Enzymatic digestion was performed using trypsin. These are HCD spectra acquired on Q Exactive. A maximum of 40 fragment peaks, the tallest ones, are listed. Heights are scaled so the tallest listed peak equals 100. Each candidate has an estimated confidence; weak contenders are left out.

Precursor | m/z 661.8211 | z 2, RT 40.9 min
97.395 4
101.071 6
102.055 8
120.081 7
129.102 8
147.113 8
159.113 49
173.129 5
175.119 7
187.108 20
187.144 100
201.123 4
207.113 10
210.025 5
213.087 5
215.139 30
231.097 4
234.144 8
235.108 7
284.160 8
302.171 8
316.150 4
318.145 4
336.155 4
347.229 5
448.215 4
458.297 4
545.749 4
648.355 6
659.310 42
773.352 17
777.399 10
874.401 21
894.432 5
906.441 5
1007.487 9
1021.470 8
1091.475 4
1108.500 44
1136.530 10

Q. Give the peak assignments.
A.
| m/z | ion |
|---|---|
| 147.113 | y1 |
| 234.144 | y2 |
| 347.229 | y3 |
| 648.355 | y6 |
| 777.399 | y7 |
| 906.441 | y8 |
| 1007.487 | y9 |
| 1136.530 | y10 |
| 187.108 | b2 |
| 316.150 | b3 |
| 129.102 | y1-H2O |
| 159.113 | a2 |
| 102.055 | imm. E |

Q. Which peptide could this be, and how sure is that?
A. SVETEESDVLSK, probability 99%
Probably mixed in: TISFTNPNGSER/2 at m/z 661.82, with y1 175.119, b2 215.139, b3 302.171, y4 448.215, y6 659.310, y7 773.352, y8 874.401, y9 1021.470, y10 1108.500